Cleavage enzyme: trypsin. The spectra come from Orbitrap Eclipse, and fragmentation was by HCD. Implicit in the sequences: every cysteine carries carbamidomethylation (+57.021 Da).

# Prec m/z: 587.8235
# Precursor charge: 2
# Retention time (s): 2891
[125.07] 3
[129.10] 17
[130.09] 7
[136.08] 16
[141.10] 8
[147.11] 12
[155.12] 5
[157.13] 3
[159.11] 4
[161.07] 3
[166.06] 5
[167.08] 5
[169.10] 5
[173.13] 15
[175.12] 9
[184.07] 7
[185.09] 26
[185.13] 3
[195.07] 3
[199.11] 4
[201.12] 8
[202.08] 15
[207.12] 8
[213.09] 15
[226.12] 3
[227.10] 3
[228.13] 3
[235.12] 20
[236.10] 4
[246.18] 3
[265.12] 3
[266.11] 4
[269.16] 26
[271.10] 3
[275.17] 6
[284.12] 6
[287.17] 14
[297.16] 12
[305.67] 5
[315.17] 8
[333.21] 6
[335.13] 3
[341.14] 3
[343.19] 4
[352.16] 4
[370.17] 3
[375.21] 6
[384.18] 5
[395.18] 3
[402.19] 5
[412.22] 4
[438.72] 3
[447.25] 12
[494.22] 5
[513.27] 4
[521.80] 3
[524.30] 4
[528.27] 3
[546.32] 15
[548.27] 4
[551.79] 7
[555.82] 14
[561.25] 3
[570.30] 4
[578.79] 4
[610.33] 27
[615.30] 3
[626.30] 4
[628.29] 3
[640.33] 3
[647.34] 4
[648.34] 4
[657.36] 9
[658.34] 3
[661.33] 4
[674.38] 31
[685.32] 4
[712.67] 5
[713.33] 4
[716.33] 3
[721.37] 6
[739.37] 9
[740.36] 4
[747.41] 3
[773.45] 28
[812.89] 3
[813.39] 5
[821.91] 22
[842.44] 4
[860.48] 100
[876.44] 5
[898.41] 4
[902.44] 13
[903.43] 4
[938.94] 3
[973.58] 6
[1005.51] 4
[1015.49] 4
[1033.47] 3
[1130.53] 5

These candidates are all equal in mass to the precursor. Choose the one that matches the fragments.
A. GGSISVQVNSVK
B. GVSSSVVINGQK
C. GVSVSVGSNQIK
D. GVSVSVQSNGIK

Selected: A, GGSISVQVNSVK. Matching b and y ions: 13 for A, 2 for B, 2 for C and 3 for D.

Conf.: high, 99%
Annotated peaks:
  129.10 y1-H2O
  130.09 y1-NH3
  147.11 y1
  184.07 b3-H2O
  202.08 b3
  246.18 y2
  287.17 a4
  297.16 b4-H2O
  315.17 b4
  333.21 y3
  384.18 b5-H2O
  402.19 b5
  447.25 y4
  521.80 y10-H2O^2
  546.32 y5
  657.36 y6-NH3
  674.38 y6
  773.45 y7
  842.44 b9
  860.48 y8
  973.58 y9
Likely co-fragmented peptide: DPAGMPHPETGKDLYEPTHGAK [z=4] - b2 213.09, y3 275.17, b3 284.12, y6 610.33, y7 739.37, y8 902.44